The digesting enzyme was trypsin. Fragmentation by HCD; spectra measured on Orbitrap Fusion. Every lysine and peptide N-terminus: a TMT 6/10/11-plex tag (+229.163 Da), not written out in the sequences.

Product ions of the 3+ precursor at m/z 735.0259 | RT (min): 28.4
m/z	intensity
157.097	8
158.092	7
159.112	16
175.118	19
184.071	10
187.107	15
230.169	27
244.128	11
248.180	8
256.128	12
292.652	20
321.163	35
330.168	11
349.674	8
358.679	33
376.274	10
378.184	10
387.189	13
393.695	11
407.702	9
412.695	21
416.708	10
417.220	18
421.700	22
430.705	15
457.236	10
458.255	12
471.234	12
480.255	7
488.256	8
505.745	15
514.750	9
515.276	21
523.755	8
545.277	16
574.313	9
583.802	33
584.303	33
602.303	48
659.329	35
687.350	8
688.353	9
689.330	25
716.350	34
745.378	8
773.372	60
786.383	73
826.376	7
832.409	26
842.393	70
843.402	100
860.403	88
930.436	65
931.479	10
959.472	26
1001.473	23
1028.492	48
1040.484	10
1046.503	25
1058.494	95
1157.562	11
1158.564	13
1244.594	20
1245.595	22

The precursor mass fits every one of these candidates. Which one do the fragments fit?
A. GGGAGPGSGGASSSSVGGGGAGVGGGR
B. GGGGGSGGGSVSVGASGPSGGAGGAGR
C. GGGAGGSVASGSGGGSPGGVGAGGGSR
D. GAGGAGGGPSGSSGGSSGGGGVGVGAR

Choice B, GGGGGSGGGSVSVGASGPSGGAGGAGR. b and y ions matched: 3 for A, 22 for B, 3 for C and 1 for D.

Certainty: near certain
Peak labels: 175.118 y1, 417.220 y5, 488.256 y6, 545.277 y7, 689.330 y9, 786.383 y10, 393.695 y10++, 843.402 y11, 930.436 y12, 1001.473 y13, 1058.494 y14, 1157.562 y15, 1244.594 y16, 458.255 b4, 515.276 b5, 602.303 b6, 659.329 b7, 716.350 b8, 773.372 b9, 860.403 b10, 959.472 b11, 1046.503 b12, 158.092 y1-NH3, 471.234 y6-NH3, 826.376 y11-NH3, 1040.484 y14-H2O, 842.393 b10-H2O, 1028.492 b12-H2O, 574.313 a6, 688.353 a8, 745.378 a9, 832.409 a10, 931.479 a11, 157.097 VG internal, 159.112 SV-CO internal, 187.107 SV internal, 244.128 GSV internal, 230.169 tag ion, 1158.564 y15 M+1, 1245.595 y16 M+1